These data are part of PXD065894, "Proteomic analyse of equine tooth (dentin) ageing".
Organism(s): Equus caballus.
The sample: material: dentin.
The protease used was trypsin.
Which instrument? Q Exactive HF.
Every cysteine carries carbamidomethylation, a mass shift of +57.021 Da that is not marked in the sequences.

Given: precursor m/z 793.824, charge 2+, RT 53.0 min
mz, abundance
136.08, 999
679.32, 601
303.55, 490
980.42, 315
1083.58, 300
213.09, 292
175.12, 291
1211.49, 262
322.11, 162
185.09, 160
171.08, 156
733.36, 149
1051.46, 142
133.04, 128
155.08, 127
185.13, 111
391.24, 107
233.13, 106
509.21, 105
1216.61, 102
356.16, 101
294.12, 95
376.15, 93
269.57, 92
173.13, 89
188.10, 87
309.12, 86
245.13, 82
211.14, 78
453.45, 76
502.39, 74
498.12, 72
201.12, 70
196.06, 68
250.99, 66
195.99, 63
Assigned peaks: y(1)+ +R 175.12; y(4)+ +SCS 509.21; y(6)+ +GI 679.32; y(8)+ +WD 980.42; y(9)+ +A 1051.46; y(10)+ +C 1211.49; b(2)+ +DP 213.09; b(3)+ +Y 376.15; y(2)-NH3+ 245.13; a(2)+ 185.09; int IS-CO 173.13; int IS 201.12; immonium C(cam) 133.04; immonium Y 136.08
Leading candidate: DPYCAWDGISCSR (prob. 99%)
Molecular formula: C66H95N19O23S2
Theoretical neutral mass: 1585.6290 Da
Share of listed intensity explained: 57%
Bond coverage: 7 of 12
Taxon: Equus caballus
Precursor neutral mass: 1585.633 Da
Residues whose order the peaks leave open: D1-P2, W6-D7, G8-I9, S10-S12